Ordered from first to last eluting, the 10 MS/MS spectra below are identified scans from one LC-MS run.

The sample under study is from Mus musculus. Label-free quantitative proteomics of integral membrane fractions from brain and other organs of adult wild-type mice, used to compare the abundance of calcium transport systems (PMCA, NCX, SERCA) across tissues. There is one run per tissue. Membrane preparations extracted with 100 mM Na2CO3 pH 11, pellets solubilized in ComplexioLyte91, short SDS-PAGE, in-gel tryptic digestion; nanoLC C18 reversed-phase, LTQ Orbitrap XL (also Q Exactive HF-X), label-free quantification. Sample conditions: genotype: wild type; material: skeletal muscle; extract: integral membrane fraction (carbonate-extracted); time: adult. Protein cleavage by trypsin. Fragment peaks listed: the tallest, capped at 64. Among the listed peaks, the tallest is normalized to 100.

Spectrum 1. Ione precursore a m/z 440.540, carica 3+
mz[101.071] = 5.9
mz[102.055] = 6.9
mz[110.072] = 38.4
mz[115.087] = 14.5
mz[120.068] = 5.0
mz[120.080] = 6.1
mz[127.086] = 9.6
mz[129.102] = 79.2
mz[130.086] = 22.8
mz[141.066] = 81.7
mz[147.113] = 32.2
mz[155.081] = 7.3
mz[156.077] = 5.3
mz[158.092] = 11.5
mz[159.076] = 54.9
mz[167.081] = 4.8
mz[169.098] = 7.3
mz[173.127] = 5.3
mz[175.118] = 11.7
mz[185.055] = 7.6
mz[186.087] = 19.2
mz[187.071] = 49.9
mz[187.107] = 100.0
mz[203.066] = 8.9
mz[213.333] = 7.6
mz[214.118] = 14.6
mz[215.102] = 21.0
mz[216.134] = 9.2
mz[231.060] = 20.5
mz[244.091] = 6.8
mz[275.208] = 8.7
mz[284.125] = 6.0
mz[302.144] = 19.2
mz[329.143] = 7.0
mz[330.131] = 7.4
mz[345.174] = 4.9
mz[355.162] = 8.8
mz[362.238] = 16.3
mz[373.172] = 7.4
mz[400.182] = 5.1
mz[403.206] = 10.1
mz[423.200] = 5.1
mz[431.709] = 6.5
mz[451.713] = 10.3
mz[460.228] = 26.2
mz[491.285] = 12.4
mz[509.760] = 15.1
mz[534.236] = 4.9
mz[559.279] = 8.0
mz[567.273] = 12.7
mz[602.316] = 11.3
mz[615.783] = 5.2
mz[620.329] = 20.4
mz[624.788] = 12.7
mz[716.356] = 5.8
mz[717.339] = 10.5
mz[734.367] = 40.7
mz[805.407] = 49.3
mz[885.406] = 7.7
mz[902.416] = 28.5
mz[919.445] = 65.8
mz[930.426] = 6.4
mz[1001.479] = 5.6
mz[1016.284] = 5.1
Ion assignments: {"y1+": 147.113, "y2+": 275.208, "y3+": 362.238, "y4+": 491.285, "y5+": 620.329, "y6+": 734.367, "y7+": 805.407, "y7++": 403.206, "y8+": 919.445, "y8++": 460.228, "y9++": 509.760, "y10++": 567.273, "y11++": 624.788, "b2+": 187.071, "y1-H2O+": 129.102, "y1-NH3+": 130.086, "y5-H2O+": 602.316, "y6-H2O+": 716.356, "y6-NH3+": 717.339, "y8-NH3+": 902.416, "y8-NH3++": 451.713, "y9-NH3+": 1001.479, "y11-H2O++": 615.783, "a2+": 159.076, "NA-CO internal": 158.092, "NA internal": 186.087, "DV-CO internal": 187.107, "DD-CO internal": 203.066, "VN internal": 214.118, "DV internal": 215.102, "SK internal": 216.134, "DD internal": 231.060, "NE internal": 244.091, "DVN internal": 329.143, "DDV internal": 330.131, "ESK internal": 345.174, "DVNA internal": 400.182, "imm. E": 102.055}
Match: ADDVNANEESKK, 99%
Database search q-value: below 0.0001 | Protein: Lymphatic vessel endothelial hyaluronic acid receptor 1 (Lyve1, Q8BHC0) | Neutral mass: 1318.598 Da

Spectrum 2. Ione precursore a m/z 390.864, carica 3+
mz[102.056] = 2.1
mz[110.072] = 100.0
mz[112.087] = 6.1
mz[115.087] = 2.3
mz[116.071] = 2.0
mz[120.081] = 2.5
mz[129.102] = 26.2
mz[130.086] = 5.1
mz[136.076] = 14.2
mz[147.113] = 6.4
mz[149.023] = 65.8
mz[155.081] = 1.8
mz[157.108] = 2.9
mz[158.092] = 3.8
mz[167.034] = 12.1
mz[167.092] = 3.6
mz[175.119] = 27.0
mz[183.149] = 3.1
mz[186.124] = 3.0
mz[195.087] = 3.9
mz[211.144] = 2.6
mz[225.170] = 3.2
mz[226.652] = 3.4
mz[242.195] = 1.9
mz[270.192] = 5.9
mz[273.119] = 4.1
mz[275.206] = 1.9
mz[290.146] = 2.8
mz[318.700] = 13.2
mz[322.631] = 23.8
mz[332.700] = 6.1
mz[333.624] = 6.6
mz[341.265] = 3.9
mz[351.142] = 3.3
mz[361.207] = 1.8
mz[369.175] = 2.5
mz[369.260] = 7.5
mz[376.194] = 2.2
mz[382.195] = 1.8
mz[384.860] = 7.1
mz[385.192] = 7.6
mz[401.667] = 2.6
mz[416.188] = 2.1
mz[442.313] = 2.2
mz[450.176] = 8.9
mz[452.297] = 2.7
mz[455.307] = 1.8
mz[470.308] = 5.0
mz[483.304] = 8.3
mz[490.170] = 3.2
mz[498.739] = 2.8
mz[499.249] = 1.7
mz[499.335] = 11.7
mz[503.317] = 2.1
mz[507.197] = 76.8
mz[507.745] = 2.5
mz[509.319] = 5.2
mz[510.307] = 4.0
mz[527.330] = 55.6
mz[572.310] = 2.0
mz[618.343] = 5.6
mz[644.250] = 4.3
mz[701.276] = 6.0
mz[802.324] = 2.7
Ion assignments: {"y1+": 175.119, "y2+": 290.146, "y3+": 450.176, "y4+": 507.197, "y5+": 644.250, "y5++": 322.631, "y6+": 701.276, "y6++": 351.142, "y7+": 802.324, "y7++": 401.667, "y9++": 507.745, "b2+": 270.192, "b3+": 369.260, "b4+": 470.308, "b5+": 527.330, "b6++": 332.700, "b7++": 361.207, "b9++": 498.739, "y1-H2O+": 157.108, "y1-NH3+": 158.092, "y2-NH3+": 273.119, "y4-NH3+": 490.170, "b4-H2O+": 452.297, "b4-H2O++": 226.652, "b5-H2O+": 509.319, "b5-NH3+": 510.307, "a2+": 242.195, "a3+": 341.265, "a4+": 442.313, "a5+": 499.335, "prec-H2O+++": 384.860, "prec-NH3+++": 385.192, "GH-CO internal": 167.092, "GH internal": 195.087, "imm. H": 110.072, "imm. R-NH3": 112.087}
Match: RLVTGHGC(cam)DR, 99%
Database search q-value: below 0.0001 | Protein: Laminin subunit beta-2 (Lamb2, Q61292) | Neutral mass: 1169.570 Da

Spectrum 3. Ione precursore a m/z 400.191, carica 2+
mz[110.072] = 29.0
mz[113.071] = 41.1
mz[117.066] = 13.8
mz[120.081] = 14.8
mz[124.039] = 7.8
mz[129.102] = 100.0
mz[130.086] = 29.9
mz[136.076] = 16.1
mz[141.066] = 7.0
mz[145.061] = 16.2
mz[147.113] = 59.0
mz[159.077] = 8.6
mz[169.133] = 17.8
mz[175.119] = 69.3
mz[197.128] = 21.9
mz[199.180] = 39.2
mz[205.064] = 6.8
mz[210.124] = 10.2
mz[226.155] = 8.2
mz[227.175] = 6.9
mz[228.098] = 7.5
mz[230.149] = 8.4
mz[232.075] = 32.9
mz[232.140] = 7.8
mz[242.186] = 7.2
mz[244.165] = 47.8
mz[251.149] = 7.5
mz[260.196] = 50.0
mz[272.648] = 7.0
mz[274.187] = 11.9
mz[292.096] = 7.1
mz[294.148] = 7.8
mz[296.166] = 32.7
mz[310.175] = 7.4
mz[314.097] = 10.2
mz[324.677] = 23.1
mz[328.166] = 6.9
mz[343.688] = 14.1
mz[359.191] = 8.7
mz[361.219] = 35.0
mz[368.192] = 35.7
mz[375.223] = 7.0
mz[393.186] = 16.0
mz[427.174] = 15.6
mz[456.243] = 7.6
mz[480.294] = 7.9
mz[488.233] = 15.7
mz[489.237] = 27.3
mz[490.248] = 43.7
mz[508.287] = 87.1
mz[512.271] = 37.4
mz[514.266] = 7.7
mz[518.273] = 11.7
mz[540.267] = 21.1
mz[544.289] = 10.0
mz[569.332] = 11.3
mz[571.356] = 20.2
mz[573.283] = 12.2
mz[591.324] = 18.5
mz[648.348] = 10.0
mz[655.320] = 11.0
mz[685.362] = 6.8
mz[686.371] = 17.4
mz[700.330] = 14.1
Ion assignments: {"y1+": 175.119, "y2+": 274.187, "y3+": 361.219, "y4+": 508.287, "y5+": 655.320, "y5++": 328.166, "b2+": 145.061, "b3+": 292.096, "y5-CH4SO+": 591.324, "y5-CH4SO++": 296.166, "y6-CH4SO+": 648.348, "b3-CH4SO+": 228.098, "a2+": 117.066, "prec-CH4SO++": 368.192, "imm. F": 120.081}
Match: SGM(ox)FSVR, 99%
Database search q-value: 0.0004 | Protein: Very-long-chain (3R)-3-hydroxyacyl-CoA dehydratase 1 (Hacd1, Q9QY80) | Neutral mass: 798.367 Da

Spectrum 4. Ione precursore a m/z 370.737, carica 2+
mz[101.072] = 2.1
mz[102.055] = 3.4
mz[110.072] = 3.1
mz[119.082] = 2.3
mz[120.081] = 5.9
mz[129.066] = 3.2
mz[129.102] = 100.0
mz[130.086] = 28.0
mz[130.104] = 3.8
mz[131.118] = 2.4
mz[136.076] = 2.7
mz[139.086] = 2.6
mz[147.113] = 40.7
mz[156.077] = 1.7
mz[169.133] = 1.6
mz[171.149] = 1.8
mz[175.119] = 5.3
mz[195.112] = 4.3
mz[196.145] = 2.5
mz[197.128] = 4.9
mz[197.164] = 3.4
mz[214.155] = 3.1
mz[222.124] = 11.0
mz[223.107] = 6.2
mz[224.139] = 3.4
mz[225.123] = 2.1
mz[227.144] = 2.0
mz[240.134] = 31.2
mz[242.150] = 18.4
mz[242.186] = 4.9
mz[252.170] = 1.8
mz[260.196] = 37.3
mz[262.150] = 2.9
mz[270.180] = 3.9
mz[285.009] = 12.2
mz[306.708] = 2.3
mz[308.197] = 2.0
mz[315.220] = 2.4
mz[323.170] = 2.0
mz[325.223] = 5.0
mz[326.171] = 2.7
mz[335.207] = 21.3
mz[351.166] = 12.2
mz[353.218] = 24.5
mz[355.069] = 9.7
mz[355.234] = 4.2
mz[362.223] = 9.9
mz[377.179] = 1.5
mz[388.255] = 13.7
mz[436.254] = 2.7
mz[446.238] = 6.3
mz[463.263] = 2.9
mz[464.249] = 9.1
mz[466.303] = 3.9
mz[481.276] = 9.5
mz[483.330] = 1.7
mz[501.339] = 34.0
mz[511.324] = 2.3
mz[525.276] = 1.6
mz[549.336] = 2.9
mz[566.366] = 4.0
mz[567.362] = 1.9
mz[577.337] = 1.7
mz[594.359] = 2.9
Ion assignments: {"y1+": 147.113, "y4+": 388.255, "y5+": 501.339, "y6++": 315.220, "b2+": 240.134, "b3+": 353.218, "b4+": 466.303, "b6+": 594.359, "y1-H2O+": 129.102, "y1-NH3+": 130.086, "y6-NH3++": 306.708, "b2-H2O+": 222.124, "b2-NH3+": 223.107, "b3-H2O+": 335.207, "b6-NH3+": 577.337, "a3+": 325.223, "a6+": 566.366, "prec-NH3++": 362.223, "AG internal": 129.066, "IAG internal": 242.150, "KI internal": 242.186, "IIAG internal": 355.234, "imm. Q": 101.072, "y1-H2O+ isotope": 130.104}
Match: (pyro)-QKIIAGK, 95%
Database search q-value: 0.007 | Neutral mass: 739.459 Da

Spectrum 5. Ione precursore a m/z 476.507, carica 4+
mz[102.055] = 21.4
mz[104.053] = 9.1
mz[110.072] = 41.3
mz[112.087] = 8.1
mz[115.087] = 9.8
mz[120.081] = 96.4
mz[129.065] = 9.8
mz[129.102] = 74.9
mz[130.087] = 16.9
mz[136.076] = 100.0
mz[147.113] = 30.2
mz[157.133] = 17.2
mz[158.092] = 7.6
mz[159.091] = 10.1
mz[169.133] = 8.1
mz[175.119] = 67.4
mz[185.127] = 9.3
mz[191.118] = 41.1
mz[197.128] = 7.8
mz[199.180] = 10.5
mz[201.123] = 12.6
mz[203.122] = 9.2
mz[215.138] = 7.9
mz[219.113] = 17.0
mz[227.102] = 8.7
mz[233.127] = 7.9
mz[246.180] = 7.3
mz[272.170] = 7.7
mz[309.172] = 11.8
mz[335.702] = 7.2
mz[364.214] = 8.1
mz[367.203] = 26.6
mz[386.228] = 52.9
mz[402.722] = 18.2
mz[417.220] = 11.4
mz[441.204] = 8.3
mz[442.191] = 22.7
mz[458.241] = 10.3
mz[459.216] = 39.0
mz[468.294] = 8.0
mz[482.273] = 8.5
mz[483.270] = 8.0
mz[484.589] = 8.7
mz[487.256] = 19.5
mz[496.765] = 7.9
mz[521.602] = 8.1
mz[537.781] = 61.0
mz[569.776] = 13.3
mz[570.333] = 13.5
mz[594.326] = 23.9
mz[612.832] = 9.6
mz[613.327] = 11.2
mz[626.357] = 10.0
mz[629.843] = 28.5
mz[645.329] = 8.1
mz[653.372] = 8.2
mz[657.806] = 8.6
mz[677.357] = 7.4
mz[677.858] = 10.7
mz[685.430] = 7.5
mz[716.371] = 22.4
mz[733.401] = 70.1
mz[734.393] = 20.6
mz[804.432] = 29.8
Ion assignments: {"y1+": 175.119, "y5++": 335.702, "y6++": 386.228, "y8++": 487.256, "y9++": 537.781, "y10++": 594.326, "y11++": 629.843, "b5+": 482.273, "b6+": 645.329, "b7+": 716.371, "y1-NH3+": 158.092, "y5-NH3+": 653.372, "b3-H2O++": 120.081, "b4-H2O+": 367.203, "b5-NH3++": 233.127, "AI-CO internal": 157.133, "AI internal": 185.127, "IT-H2O internal": 197.128, "IT internal": 215.138, "PE internal": 227.102, "imm. E": 102.055, "imm. R-NH3": 112.087, "imm. Y": 136.076}
Match: AKGQPYAITSDTPELRR, 99%
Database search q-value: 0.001 | Neutral mass: 1901.999 Da

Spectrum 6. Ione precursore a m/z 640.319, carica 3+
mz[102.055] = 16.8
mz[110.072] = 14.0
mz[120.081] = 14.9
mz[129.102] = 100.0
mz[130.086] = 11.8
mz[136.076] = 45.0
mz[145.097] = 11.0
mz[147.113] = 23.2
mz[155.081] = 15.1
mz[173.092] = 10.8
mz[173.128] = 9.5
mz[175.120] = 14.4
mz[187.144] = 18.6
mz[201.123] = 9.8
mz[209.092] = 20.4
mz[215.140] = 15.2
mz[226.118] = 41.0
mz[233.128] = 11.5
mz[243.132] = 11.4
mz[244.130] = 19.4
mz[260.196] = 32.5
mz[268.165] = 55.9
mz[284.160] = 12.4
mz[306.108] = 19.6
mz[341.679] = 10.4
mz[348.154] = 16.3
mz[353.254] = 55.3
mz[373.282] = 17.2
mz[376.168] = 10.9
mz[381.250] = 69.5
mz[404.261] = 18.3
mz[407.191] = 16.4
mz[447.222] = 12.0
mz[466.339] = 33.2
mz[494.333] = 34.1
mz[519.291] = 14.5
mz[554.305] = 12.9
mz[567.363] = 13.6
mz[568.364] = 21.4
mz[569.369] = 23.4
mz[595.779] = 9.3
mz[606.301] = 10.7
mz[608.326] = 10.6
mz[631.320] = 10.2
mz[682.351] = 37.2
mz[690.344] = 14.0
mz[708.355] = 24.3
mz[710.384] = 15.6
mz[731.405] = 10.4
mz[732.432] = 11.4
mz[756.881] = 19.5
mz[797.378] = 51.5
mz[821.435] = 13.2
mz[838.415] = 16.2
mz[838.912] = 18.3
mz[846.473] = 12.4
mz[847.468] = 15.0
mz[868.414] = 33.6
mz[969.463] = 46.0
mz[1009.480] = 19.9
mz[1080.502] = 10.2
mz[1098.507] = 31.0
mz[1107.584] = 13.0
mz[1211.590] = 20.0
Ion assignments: {"y1+": 147.113, "y3+": 404.261, "y4+": 519.291, "y5+": 682.351, "y5++": 341.679, "y6+": 797.378, "y7+": 868.414, "y8+": 969.463, "y9+": 1098.507, "y10+": 1211.590, "y10++": 606.301, "y13++": 756.881, "y14++": 838.415, "b2+": 244.130, "b3+": 407.191, "b6+": 708.355, "b7+": 821.435, "y1-H2O+": 129.102, "y1-NH3+": 130.086, "y9-H2O+": 1080.502, "b2-H2O+": 226.118, "b6-H2O+": 690.344, "imm. E": 102.055, "imm. Y": 136.076, "y14++ isotope": 838.912}
Match: DKYTTVLETADYDRTK, 99%
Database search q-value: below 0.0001 | Protein: Nebulin (Neb, A0A571BF58) | Neutral mass: 1917.935 Da

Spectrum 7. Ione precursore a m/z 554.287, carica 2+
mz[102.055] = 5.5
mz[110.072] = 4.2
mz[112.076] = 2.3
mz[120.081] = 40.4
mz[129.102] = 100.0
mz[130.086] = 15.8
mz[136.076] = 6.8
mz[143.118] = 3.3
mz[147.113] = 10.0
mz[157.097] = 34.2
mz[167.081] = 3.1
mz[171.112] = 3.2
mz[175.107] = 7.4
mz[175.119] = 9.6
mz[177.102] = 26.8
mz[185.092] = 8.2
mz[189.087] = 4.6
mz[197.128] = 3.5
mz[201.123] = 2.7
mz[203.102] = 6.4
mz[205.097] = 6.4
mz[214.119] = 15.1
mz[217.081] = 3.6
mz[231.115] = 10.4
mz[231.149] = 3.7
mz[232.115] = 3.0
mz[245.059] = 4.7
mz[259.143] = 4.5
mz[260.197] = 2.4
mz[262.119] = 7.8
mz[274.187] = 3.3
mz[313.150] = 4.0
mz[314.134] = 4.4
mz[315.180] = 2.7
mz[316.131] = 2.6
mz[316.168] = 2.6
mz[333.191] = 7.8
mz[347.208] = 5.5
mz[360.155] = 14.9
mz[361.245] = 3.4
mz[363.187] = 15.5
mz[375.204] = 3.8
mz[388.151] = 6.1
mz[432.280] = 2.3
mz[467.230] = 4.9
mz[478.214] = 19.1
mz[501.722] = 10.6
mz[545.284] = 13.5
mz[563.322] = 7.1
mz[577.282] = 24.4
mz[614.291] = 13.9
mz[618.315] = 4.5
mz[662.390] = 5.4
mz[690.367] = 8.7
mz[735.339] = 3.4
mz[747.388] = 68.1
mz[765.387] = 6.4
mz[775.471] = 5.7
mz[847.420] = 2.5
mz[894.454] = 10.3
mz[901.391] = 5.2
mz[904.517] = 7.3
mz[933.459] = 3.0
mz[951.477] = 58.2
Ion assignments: {"y1+": 147.113, "y3+": 363.187, "y4+": 478.214, "y5+": 577.282, "y6+": 690.367, "y7+": 747.388, "y8+": 894.454, "y9+": 951.477, "b2+": 157.097, "b3+": 214.119, "y1-NH3+": 130.086, "y9-H2O+": 933.459, "a2+": 129.102, "prec-H2O++": 545.284, "GL-CO internal": 143.118, "GL internal": 171.112, "GF-CO internal": 177.102, "SE-CO internal": 189.087, "GF internal": 205.097, "SE internal": 217.081, "GFG internal": 262.119, "GFGL internal": 375.204, "imm. E": 102.055, "imm. F": 120.081}
Match: GVGFGLVDSEK, 99%
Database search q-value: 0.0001 | Protein: Calsequestrin-1 (Casq1, O09165) | Neutral mass: 1106.559 Da
Probable co-eluting peptide: TTELVMATLK [z=2] - b2+ 203.102, y2+ 260.197, y3+ 361.245, y4+ 432.280, y5+ 563.322, y6+ 662.390, y7+ 775.471, b8+ 847.420, y8+ 904.517

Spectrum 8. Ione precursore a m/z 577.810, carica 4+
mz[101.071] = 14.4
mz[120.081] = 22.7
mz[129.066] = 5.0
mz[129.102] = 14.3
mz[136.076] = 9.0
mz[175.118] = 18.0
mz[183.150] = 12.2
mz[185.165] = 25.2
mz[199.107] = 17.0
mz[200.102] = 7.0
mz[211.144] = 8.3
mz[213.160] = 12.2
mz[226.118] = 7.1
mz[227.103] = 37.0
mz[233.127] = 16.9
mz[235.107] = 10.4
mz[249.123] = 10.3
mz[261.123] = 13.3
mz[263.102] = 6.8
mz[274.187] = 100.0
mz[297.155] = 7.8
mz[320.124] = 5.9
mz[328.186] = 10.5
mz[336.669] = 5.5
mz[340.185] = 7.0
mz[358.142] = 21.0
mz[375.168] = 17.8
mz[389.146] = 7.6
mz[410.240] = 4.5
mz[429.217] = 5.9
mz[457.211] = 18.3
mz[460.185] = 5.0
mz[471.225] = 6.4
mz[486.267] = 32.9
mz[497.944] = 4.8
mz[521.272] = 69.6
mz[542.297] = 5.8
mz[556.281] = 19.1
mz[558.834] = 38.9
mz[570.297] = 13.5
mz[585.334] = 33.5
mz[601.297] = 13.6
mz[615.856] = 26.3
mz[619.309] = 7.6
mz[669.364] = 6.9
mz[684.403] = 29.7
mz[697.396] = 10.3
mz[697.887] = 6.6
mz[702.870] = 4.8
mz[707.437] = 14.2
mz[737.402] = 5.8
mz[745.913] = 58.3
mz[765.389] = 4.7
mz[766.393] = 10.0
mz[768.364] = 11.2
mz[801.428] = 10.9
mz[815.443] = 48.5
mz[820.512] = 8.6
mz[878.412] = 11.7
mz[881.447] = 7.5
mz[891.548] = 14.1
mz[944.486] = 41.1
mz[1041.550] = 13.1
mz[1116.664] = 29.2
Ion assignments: {"y1+": 175.118, "y6+": 707.437, "y7+": 820.512, "y8+": 891.548, "y10+": 1116.664, "y10++": 558.834, "y11++": 615.856, "y12++": 697.396, "y13++": 745.913, "b2+": 213.160, "b3+": 328.186, "b6+": 619.309, "y13-NH3++": 737.402, "y14-NH3++": 801.428, "b6-H2O+": 601.297, "a2+": 185.165, "AQP internal": 297.155, "DFG internal": 320.124, "PYN internal": 375.168, "PQAL internal": 410.240, "imm. Q": 101.071, "imm. F": 120.081, "imm. Y": 136.076}
Match: IVDFGSAQPYNPQALKPLGHR, 99%
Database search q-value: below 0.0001 | Protein: Striated muscle-specific serine/threonine-protein kinase (Speg, Q62407) | Neutral mass: 2307.211 Da
Probable co-eluting peptide: IPEMVVPDVR [z=2] - b2+ 211.144, y2+ 274.187, b3+ 340.185, b4+ 471.225, y4+ 486.267, b5+ 570.297, y5+ 585.334, b6+ 669.364, y6+ 684.403, y7+ 815.443, b8+ 881.447, y8+ 944.486

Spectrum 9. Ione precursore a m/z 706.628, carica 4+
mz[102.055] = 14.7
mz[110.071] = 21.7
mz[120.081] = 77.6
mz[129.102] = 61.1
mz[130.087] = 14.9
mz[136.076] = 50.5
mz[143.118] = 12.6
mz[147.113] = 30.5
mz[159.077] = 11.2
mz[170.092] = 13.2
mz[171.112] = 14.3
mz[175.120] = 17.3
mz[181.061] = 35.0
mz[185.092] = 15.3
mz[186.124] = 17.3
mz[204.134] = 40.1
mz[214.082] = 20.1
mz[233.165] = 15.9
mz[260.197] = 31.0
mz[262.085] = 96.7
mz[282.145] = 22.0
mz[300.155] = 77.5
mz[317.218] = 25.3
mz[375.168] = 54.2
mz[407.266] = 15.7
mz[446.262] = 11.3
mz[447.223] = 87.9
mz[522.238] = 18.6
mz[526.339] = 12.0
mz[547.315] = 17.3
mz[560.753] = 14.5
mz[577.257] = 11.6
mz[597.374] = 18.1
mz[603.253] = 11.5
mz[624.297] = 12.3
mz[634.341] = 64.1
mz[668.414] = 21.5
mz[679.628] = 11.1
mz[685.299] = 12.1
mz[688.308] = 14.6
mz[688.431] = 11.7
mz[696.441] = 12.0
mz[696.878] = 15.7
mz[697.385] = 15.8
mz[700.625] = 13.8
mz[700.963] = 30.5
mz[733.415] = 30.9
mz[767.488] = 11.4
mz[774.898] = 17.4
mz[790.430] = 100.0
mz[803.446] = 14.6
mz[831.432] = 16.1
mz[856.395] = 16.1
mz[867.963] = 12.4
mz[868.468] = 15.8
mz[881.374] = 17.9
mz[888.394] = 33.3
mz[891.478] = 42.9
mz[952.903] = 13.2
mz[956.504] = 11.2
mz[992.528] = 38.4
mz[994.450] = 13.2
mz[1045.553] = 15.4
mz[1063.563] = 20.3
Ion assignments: {"y1+": 147.113, "y2+": 204.134, "y3+": 317.218, "y4+": 446.262, "y5+": 547.315, "y6+": 634.341, "y7+": 733.415, "y8+": 790.430, "y9+": 891.478, "y10+": 992.528, "y11+": 1063.563, "b2+": 262.085, "b3+": 375.168, "b4+": 522.238, "b8+": 881.374, "b16++": 774.898, "b17++": 831.432, "y1-H2O+": 129.102, "y1-NH3+": 130.087, "y2-H2O+": 186.124, "y11-H2O+": 1045.553, "AV-CO internal": 143.118, "GT internal": 159.077, "AV internal": 171.112, "EIG-H2O internal": 282.145, "EIG internal": 300.155, "imm. E": 102.055, "imm. F": 120.081}
Match: NM(ox)LFSGTNIAAGKAVGIVATTGVSTEIGK, 99%
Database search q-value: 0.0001 | Protein: Sarcoplasmic/endoplasmic reticulum calcium ATPase 1 (Atp2a1, Q8R429) | Neutral mass: 2822.483 Da

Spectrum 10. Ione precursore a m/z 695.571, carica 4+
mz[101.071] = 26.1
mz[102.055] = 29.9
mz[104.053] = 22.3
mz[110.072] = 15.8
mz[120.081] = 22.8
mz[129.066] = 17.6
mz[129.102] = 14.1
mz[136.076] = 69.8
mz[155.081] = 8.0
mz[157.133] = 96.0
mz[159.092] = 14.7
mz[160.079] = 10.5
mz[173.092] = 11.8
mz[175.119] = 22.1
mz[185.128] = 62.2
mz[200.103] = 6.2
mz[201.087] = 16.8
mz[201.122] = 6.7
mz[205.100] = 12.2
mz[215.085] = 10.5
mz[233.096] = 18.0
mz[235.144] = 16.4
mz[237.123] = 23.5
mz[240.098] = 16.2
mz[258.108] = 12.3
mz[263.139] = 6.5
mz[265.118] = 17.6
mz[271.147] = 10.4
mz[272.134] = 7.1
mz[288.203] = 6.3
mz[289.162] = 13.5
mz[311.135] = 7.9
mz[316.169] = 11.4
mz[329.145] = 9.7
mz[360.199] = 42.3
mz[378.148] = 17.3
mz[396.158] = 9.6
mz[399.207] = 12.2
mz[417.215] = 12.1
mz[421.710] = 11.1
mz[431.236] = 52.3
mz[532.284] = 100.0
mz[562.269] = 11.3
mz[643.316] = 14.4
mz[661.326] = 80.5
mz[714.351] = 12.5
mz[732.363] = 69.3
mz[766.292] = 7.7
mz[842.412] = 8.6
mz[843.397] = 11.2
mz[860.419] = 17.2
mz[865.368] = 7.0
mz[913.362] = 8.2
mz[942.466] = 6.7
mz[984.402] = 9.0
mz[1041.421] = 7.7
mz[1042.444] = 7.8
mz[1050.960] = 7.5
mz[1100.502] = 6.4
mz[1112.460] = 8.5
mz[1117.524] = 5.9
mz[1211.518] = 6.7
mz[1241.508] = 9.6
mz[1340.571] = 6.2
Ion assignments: {"y1+": 175.119, "y2+": 289.162, "y3+": 360.199, "y4+": 431.236, "y5+": 532.284, "y6+": 661.326, "y7+": 732.363, "y8+": 860.419, "y11+": 1117.524, "y19++": 1050.960, "y20++": 1100.502, "b2+": 185.128, "b3+": 316.169, "b4+": 417.215, "y2-NH3+": 272.134, "y6-H2O+": 643.316, "y7-H2O+": 714.351, "y8-H2O+": 842.412, "y8-NH3+": 843.397, "y8-H2O++": 421.710, "y19-NH3++": 1042.444, "b4-H2O+": 399.207, "b5-H2O+": 562.269, "a2+": 157.133, "AG internal": 129.066, "TA-H2O internal": 155.081, "TA internal": 173.092, "QA internal": 200.103, "AE internal": 201.087, "MT-CO internal": 205.100, "MT-H2O internal": 215.085, "MT internal": 233.096, "YV-CO internal": 235.144, "TY-CO internal": 237.123, "EQ-H2O internal": 240.098, "EQ internal": 258.108, "YV internal": 263.139, "TY internal": 265.118, "AEQ-H2O internal": 311.135, "AEQ internal": 329.145, "MTY-H2O internal": 378.148, "MTY internal": 396.158, "imm. Q": 101.071, "imm. E": 102.055, "imm. M": 104.053, "imm. H": 110.072, "imm. F": 120.081, "imm. Y": 136.076}
Match: AIMTYVSC(cam)FYHAFAGAEQAETAANR, 99%
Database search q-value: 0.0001 | Neutral mass: 2778.255 Da